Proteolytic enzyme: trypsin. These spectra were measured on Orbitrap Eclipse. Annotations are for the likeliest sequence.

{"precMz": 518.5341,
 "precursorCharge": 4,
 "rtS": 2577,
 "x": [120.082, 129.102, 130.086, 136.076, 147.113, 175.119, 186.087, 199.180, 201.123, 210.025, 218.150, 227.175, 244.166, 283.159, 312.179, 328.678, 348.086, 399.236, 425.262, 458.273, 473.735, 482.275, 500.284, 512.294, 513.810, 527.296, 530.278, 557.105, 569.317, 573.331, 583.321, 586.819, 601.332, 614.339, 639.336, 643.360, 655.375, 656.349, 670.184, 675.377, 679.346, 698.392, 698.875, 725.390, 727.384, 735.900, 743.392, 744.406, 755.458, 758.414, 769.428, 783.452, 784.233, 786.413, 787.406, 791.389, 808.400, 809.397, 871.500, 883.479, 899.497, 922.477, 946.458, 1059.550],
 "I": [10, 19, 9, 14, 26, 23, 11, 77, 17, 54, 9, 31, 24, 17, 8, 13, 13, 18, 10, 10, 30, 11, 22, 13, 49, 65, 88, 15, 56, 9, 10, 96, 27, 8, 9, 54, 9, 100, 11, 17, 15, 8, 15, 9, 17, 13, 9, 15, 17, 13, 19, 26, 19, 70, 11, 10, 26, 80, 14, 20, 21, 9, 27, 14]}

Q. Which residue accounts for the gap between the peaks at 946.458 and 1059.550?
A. That is a gap of 113.092, so it matches leucine or isoleucine (L/I) (residue mass 113.084).

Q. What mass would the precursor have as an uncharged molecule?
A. Multiplying (m/z − 1.00728) by 4 gives a neutral mass of 2070.107 Da.

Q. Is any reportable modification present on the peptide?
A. No reportable modification.

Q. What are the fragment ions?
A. 147.113 y1 +K, 218.150 y2 +A, 946.458 y8, 473.735 y8²⁺, 1059.550 y9 +I, 530.278 y9²⁺, 586.819 y10²⁺ +L, 643.360 y11²⁺ +L, 735.900 y13²⁺ +GQ, 399.236 b3 +RLE, 500.284 b4 +T, 601.332 b5 +T, 786.413 b7 +GQ, 899.497 b8 +L, 129.102 y1-H2O, 130.086 y1-NH3, 201.123 y2-NH3, 698.392 y12-H2O²⁺, 698.875 y12-NH3²⁺, 727.384 y13-NH3²⁺, 482.275 b4-H2O, 583.321 b5-H2O, 758.414 a7, 871.500 a8

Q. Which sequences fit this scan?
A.
1. RLETTGQLLIADREEQAK (99%)

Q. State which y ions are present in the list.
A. y1, y2, y8, y9, y10, y11 and y13.

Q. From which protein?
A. Transmembrane protein (TGME49_212300, S8G5E3), residues 151 to 168.

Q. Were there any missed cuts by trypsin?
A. Uncut after R1 and R13; total 2.

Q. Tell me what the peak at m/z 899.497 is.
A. The ion at m/z 899.497 is b8, corresponding to the first 8 residues (RLETTGQL), charge 1+.